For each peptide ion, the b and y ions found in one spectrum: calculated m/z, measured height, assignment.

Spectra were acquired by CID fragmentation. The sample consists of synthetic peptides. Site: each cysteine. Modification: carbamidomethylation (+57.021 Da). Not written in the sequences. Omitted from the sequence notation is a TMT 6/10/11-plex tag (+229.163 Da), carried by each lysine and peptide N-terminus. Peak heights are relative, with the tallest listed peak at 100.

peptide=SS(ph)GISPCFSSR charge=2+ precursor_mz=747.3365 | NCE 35
262.151 1 y2
317.202 10 b1
349.183 4 y3
377.171 7 y6 2+
484.201 17 b2
496.251 6 y4
505.740 2 y9 2+
541.222 3 b3
654.306 45 b4
656.282 7 y5
753.335 53 y6
838.391 5 b6
840.367 73 y7
953.451 8 y8
998.422 4 b7
1010.472 100 y9
1145.490 5 b8
1177.471 3 y10
1319.554 2 b10

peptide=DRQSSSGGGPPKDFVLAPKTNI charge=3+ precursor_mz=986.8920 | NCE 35
345.197 5 b1
501.298 2 b2
531.262 1 b9 2+
579.789 2 b10 2+
629.357 2 b3
704.450 3 y4
716.389 2 b4
801.503 56 y5
803.421 3 b5
806.944 10 b12 2+
852.527 2 y11 2+
864.457 100 b13 2+
872.540 88 y6
890.453 7 b6
901.053 5 y12 2+
937.992 25 b14 2+
947.474 4 b7
949.579 52 y13 2+
987.526 6 b15 2+
1004.496 3 b8
1006.601 2 y15 2+
1035.112 5 y16 2+
1044.068 36 b16 2+
1061.517 8 b9
1079.586 24 b17 2+
1084.693 7 y8
1122.144 3 y18 2+
1128.113 1 b18 2+
1158.570 1 b10
1165.660 4 y19 2+
1229.689 8 y20 2+
1231.761 44 y9
1306.742 2 b19 2+
1307.740 10 y21 2+
1346.788 5 y10
1357.266 2 b20 2+
1727.908 2 b13

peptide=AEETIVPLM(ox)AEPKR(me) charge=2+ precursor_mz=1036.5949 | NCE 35
430.250 5 b2
559.292 8 b3
600.852 4 y8 2+
643.445 26 y3
660.340 16 b4
706.928 2 y10 2+
757.452 1 y11 2+
772.488 5 y4
773.424 47 b5
821.974 4 y12 2+
843.525 8 y5
872.493 100 b6
886.495 2 y13 2+
942.531 5 b13 2+
969.545 7 b7
990.560 7 y6
1082.630 4 b8
1103.644 1 y7
1200.697 58 y8
1229.665 2 b9
1299.766 19 y9
1300.702 7 b10
1412.850 4 y10
1429.745 9 b11
1513.897 6 y11
1642.940 3 y12
1771.983 1 y13
1884.055 2 b13

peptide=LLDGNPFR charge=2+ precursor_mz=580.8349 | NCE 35
175.119 4 y1
343.254 13 b1
419.240 7 y3
456.338 8 b2
533.283 2 y4
571.365 100 b3
590.305 95 y5
628.387 2 b4
705.331 8 y6
742.430 30 b5
818.416 15 y7
839.482 2 b6
986.551 11 b7

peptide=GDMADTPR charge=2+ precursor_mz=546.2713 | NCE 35
175.119 7 y1
272.172 4 y2
287.192 1 b1
373.219 61 y3
402.219 19 b2
403.179 2 y7 2+
488.246 3 y4
533.259 5 b3
559.283 1 y5
604.296 4 b4
690.324 15 y6
719.323 100 b5
805.351 8 y7
820.371 9 b6
917.424 3 b7

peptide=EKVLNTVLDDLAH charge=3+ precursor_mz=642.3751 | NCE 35
227.114 3 y2
340.198 3 y3
359.213 1 b1
408.273 3 b3 2+
455.225 3 y4
464.815 4 b4 2+
521.837 5 b5 2+
555.793 2 y10 2+
570.252 2 y5
572.361 7 b6 2+
605.327 1 y11 2+
621.895 15 b7 2+
678.437 9 b8 2+
683.336 2 y6
735.950 27 b9 2+
782.404 2 y7
783.956 1 y12 2+
793.464 100 b10 2+
850.006 48 b11 2+
883.452 3 y8
885.524 73 b12 2+
928.623 1 b4

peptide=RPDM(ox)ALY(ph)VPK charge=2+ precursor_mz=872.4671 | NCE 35
376.276 42 y1
386.271 36 b1
473.328 76 y2
483.324 1 b2
500.278 8 y6 2+
572.397 13 y3
573.795 3 y7 2+
586.772 2 b7 2+
598.351 100 b3
636.306 3 b8 2+
745.386 10 b4
815.427 35 y4
816.424 13 b5
928.511 8 y5
929.508 14 b6
999.548 11 y6
1146.583 46 y7
1172.537 8 b7
1261.610 4 y8
1271.606 33 b8
1358.663 21 y9
1368.658 2 b9

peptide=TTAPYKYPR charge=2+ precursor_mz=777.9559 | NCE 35
272.172 6 y2
331.218 21 b1
432.266 35 b2
435.235 6 y3
478.282 1 y5 2+
503.303 39 b3
526.808 15 y6 2+
560.842 23 b6 2+
562.327 8 y7 2+
600.355 4 b4
612.851 12 y8 2+
642.374 50 b7 2+
690.900 18 b8 2+
763.419 11 b5
792.493 6 y4
955.556 7 y5
1052.609 100 y6
1120.677 13 b6
1123.646 24 y7
1224.694 31 y8
1283.740 12 b7
1380.793 7 b8

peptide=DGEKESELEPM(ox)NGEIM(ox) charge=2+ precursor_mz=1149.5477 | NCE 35
345.197 6 b1
531.261 3 b3
726.280 66 y6
738.385 9 b9 2+
786.911 6 b10 2+
823.332 31 y7
860.429 3 b11 2+
888.519 3 b4
917.451 11 b12 2+
945.961 9 b13 2+
977.453 6 y15 2+
1010.483 54 b14 2+
1017.562 11 b5
1067.025 63 b15 2+
1104.594 3 b6
1233.636 14 b7
1346.720 17 b8
1475.763 100 b9
1953.898 6 y15